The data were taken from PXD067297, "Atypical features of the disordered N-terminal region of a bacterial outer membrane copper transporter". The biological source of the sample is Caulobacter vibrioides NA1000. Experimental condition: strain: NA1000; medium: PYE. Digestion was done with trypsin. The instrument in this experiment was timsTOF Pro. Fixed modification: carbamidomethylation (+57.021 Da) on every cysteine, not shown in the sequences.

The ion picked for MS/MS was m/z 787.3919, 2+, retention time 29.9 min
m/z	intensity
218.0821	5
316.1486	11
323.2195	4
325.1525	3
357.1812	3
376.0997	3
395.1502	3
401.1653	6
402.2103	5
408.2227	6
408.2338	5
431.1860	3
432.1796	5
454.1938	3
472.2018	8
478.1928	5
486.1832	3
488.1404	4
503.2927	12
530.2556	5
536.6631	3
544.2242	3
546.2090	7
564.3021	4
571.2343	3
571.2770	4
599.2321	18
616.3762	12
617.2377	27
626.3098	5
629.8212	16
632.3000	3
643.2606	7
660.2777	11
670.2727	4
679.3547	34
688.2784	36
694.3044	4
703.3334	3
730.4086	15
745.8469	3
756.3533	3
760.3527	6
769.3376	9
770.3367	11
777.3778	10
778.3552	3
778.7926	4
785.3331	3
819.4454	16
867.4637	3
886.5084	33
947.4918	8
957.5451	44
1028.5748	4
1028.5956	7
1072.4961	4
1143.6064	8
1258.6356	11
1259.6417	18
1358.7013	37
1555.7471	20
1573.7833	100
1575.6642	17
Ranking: {"SEVDN(+0.98)AAVGNLSGIAR": 0.99}
PTMs: deamidation on N5
Monoisotopic mass: 1572.7744 Da
Share of listed intensity explained: 56%
Backbone bonds with an ion: 8 of 15
Protein match: OAR protein (CCNA_00974, A0A0H3C6X0)
Position in protein: 429-444
Taxon: Caulobacter vibrioides
Order taken from the database: S1-E2, V8-N10, S12-R16
What each peak is:
1573.7833,p
957.5451,y10
688.2784,b7
679.3547,y14++
886.5084,y9
617.2377,b6
599.2321,b6-H2O
629.8212,y13++
503.2927,y5
616.3762,y6
1258.6356,y13
316.1486,b3
660.2777,a7
769.3376,b8-H2O
1143.6064,y12
401.1653,int(VDN(+0.98)A)
1028.5748,y11
670.2727,b7-H2O